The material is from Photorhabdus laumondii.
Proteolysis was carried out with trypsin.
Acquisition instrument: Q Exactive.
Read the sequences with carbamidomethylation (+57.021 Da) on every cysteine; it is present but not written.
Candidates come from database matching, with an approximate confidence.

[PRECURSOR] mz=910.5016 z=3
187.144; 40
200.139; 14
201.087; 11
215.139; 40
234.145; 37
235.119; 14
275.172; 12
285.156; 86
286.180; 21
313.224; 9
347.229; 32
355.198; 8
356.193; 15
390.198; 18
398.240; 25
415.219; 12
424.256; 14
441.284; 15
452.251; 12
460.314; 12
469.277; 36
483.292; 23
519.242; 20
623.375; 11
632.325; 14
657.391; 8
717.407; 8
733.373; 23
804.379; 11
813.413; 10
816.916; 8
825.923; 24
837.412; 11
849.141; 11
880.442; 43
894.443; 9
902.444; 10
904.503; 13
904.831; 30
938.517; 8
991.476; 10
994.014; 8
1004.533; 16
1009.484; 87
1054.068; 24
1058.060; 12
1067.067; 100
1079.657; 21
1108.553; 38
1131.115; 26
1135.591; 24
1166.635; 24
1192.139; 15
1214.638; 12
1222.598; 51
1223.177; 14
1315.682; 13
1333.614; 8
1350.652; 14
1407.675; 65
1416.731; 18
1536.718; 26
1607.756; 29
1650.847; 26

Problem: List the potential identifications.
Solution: GQVLAKPGSIKPHTTFESEVYILSK
ID confidence: 99%

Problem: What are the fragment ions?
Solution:
| m/z | ion |
|---|---|
| 1067.067 | y19++ |
| 285.156 | b3+ |
| 234.145 | y2+ |
| 469.277 | b5+ |
| 347.229 | y3+ |
| 904.831 | prec-NH3+++ |
| 1131.115 | y20++ |
| 1650.847 | y14+ |
| 398.240 | b4+ |
| 1135.591 | b21++ |
| 1166.635 | y21++ |
| 1054.068 | b20++ |
| 825.923 | y14++ |
| 483.292 | internal PGSIK |
| 1079.657 | b11+ |
| 1416.731 | y12+ |
| 1004.533 | b19++ |
| 441.284 | a5+ |
| 1192.139 | b22++ |
| 1223.177 | y22++ |
| 200.139 | internal AK |
| 235.119 | internal PH |
| 1315.682 | y11+ |
| 904.503 | prec-H2O+++ |
| 460.314 | y4+ |
| 1058.060 | y19-H2O++ |
| 1214.638 | y10+ |
| 452.251 | b5-NH3+ |
| 623.375 | y5+ |
| 313.224 | internal LAK |
| 816.916 | y14-H2O++ |
| 938.517 | y8+ |
| 355.198 | internal PGSI |
| 657.391 | b13++ |

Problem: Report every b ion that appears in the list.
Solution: b3, b4, b5, b11, b13, b19, b20, b21 and b22.

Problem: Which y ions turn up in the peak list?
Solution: y2, y3, y4, y5, y8, y10, y11, y12, y14, y19, y20, y21 and y22.

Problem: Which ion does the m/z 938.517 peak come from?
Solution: m/z 938.517, ion y8+, the last 8 residues (SEVYILSK), charge 1+.

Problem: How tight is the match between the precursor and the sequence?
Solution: Using the theoretical m/z of 910.5006, one obtains an error of +1.1 ppm.